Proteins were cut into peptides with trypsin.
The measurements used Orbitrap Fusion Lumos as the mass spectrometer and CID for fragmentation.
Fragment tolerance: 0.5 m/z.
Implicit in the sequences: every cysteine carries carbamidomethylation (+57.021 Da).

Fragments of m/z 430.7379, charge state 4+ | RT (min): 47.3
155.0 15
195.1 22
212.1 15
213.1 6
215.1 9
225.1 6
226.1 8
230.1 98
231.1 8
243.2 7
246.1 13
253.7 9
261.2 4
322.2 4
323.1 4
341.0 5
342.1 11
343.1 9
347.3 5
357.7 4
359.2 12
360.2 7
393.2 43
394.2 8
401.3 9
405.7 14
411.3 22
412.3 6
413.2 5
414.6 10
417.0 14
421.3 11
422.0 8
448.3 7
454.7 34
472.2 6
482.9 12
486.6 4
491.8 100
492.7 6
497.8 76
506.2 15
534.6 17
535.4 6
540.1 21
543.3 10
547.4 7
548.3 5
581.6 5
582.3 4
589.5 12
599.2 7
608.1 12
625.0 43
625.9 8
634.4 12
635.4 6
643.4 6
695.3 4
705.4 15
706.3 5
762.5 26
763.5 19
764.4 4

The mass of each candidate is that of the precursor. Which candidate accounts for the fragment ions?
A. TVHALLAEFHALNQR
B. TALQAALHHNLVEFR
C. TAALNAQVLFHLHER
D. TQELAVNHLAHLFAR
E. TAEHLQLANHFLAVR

D fits best. The number of matched b and y ions is 6 for A, 8 for B, 8 for C, 24 for D and 6 for E.

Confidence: 0.99
Annotation:
212.1 → b2-H2O
230.1 → b2
246.1 → y2
253.7 → y4++
357.7 → y6++
359.2 → b3
393.2 → y3
394.2 → y3 M+1
414.6 → y7++
454.7 → y12+++
472.2 → b4
482.9 → y8++
497.8 → y13+++
506.2 → y4
540.1 → y9++
543.3 → b5
589.5 → y10++
608.1 → b11++
625.0 → y11++
643.4 → y5